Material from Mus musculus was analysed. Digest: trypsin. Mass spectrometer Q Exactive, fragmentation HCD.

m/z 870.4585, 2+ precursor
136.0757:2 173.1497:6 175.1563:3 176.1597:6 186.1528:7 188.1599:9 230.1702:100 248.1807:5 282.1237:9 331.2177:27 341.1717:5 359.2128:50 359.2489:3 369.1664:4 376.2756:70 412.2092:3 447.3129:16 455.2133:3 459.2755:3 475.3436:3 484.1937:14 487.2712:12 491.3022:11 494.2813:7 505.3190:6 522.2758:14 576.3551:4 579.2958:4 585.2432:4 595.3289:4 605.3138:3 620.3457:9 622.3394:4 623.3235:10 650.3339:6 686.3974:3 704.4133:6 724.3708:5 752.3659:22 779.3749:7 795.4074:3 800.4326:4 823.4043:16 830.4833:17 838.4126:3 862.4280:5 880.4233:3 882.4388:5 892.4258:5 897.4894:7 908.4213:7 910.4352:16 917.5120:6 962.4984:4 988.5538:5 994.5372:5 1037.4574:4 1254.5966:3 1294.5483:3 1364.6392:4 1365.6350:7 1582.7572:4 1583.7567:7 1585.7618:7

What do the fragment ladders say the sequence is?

Precursor record: m/z 870.4585 | charge 2+ | neutral mass 1738.902 Da.

The y series is read from the C-terminus and starts from water plus a proton (19.018):
y1 376.2756: +357.2578 = K(+229.16)
y2 491.3022: +115.0266 = D
y3 620.3457: +129.0435 = E
y5 830.4833: +210.1376 = perhaps L/I + P (order unknown)
y6 917.5120: +87.0287 = S
y7 988.5538: +71.0418 = A
Remaining mass between the last y ion and MH+: 751.36 = a gap of unknown composition

Take a proton (1.007) as the start and read the b series from the N-terminus:
b1 359.2128: +358.2055 = E with the terminal +229.16
b2 522.2758: +163.0630 = Y
b3 623.3235: +101.0477 = T
b4 752.3659: +129.0424 = E
b5 823.4043: +71.0384 = A
b6 910.4352: +87.0309 = S
b(n) 1364.6392: +454.2040 = a gap of unknown composition
What remains between the final b ion and the whole peptide (MH+, less water)? 357.26 = K(+229.16)

So far the sequence reads [+229.1629]-EYTEAS<210.1376>EDK[+229.1629], with masses in place of the unread parts.

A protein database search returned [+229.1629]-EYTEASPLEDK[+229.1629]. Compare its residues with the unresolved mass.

210.1376 Da is PL, whose residues add up to 210.137.
The peptide's calculated mass is 1738.903 Da.

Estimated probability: 0.99
Peaks accounted for:
136.08 Y immonium
230.17 cleaved tag
331.22 a_1
359.21 b_1
359.25 y_1-NH3
376.28 y_1
455.21 internal PLED
491.30 y_2
494.28 a_2
522.28 b_2
595.33 a_3
605.31 b_3-H2O
620.35 y_3
623.32 b_3
724.37 a_4
752.37 b_4
795.41 a_5
823.40 b_5
830.48 y_5
882.44 a_6
892.43 b_6-H2O
910.44 b_6
917.51 y_6
988.55 y_7
1364.64 b_10
1365.64 b_10 iso1